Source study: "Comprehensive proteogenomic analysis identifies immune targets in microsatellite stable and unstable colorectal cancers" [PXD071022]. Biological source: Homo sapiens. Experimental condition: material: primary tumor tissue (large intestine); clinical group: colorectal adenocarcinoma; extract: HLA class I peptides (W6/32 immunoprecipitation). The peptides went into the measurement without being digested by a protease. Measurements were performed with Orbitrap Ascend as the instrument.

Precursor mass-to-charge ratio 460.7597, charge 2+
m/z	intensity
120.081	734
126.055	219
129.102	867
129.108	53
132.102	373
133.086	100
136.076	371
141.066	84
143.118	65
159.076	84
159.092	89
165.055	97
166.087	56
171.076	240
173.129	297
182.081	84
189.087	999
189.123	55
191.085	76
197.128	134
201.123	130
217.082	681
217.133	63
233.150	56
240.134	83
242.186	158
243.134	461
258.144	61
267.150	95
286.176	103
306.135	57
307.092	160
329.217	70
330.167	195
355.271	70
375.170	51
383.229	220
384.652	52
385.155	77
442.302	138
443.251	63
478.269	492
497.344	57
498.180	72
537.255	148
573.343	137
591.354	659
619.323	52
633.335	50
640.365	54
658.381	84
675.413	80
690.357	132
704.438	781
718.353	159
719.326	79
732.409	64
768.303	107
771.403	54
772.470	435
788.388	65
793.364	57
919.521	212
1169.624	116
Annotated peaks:
  132.102 y1 +L
  478.269 y4 +KSM
  591.354 y5 +L
  704.438 y6 +I
  217.082 b2 +SE
  330.167 b3 +I
  443.251 b4 +L
  286.176 b5^2 +K
  658.381 b6 +S
  573.343 y5-H2O
  640.365 b6-H2O
  771.403 b7-H2O
  189.087 a2
  329.217 internal-LKS
  355.271 internal-ILK
  442.302 internal-ILKS
Sequence: SEILKSML (confidence 0.99)
Modified residues: none; Calculated monoisotopic mass: 919.5049 Da; Backbone bonds with an ion: 6 of 7; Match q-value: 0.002; Protein match: Arf-GAP with coiled-coil, ANK repeat and PH domain-containing protein 2 (ACAP2, Q15057); Organism: Homo sapiens; Precursor neutral mass: 919.505 Da